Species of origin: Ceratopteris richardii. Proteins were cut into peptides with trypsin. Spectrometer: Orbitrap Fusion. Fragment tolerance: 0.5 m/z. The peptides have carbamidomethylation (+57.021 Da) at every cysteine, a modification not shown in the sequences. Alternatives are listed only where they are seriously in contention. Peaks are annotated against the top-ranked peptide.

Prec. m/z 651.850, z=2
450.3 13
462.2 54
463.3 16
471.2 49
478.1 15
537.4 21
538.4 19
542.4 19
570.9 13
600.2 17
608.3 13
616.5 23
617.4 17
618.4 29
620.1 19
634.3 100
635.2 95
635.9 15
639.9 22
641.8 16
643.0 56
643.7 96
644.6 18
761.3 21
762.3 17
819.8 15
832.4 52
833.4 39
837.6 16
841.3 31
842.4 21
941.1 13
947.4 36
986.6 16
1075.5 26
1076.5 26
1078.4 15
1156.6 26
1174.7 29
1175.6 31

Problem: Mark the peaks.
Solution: 462.2 = y4, 463.3 = y4 13C, 471.2 = b4, 542.4 = b5, 643.0 = precursor-H2O++, 643.7 = precursor-NH3++, 761.3 = y7, 832.4 = y8, 841.3 = b8, 842.4 = b8 13C, 947.4 = y9, 1075.5 = y10, 1156.6 = b11, 1174.7 = y11

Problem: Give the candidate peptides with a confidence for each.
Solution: {"KVQDAIADVTDK": 0.99}

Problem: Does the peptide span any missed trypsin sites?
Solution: Missed cleavage count: 1; located after K1.

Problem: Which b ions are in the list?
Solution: b4, b5, b8 and b11.

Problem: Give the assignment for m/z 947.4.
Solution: Ion: y9. m/z: 947.4. Corresponds to the last 9 residues (DAIADVTDK), charge 1+.

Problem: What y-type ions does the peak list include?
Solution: y4, y7, y8, y9, y10 and y11.